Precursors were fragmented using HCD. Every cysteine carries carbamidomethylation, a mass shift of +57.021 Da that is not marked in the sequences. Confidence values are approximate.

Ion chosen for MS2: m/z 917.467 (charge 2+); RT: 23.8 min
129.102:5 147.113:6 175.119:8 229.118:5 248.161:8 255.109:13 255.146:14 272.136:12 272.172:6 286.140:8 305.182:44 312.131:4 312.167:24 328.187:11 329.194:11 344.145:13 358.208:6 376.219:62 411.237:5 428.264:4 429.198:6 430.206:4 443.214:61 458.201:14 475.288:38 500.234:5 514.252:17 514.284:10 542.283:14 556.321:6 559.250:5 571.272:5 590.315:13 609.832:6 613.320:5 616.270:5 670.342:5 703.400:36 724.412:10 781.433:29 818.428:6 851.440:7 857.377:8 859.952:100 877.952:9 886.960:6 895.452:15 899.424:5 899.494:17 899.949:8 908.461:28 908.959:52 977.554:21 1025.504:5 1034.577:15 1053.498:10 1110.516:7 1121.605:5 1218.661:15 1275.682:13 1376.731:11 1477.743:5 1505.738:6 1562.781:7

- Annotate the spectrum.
  175.119 = y1, 272.172 = y2, 329.194 = y3, 428.264 = y4, 556.321 = y6, 724.412 = y8, 781.433 = y9, 977.554 = y11, 1034.577 = y12, 1121.605 = y13, 1218.661 = y14, 609.832 = y14++, 1275.682 = y15, 1376.731 = y16, 859.952 = y19++, 272.136 = b2, 458.201 = b4, 559.250 = b5, 616.270 = b6, 857.377 = b9, 1053.498 = b11, 1110.516 = b12, 1505.738 = b17, 255.146 = y2-NH3, 312.167 = y3-NH3, 411.237 = y4-NH3, 851.440 = y19-NH3++, 255.109 = b2-NH3, 312.131 = b3-NH3, 430.206 = a4, 1025.504 = a11, 1477.743 = a17, 908.461 = prec-H2O++, 908.959 = prec-NH3++

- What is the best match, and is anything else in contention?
  N(deam)RGETGPSGPVGPAGAVGPR (99%)

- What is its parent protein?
  Collagen alpha-2(I) chain (COL1A2, P08123), residues 977 to 996.

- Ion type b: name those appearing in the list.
  b2, b4, b5, b6, b9, b11, b12 and b17.

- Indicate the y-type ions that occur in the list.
  y1, y2, y3, y4, y6, y8, y9, y11, y12, y13, y14, y15, y16 and y19.

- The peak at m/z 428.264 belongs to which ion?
  m/z 428.264 is labelled y4, which refers to the last 4 residues (VGPR), charge 1+.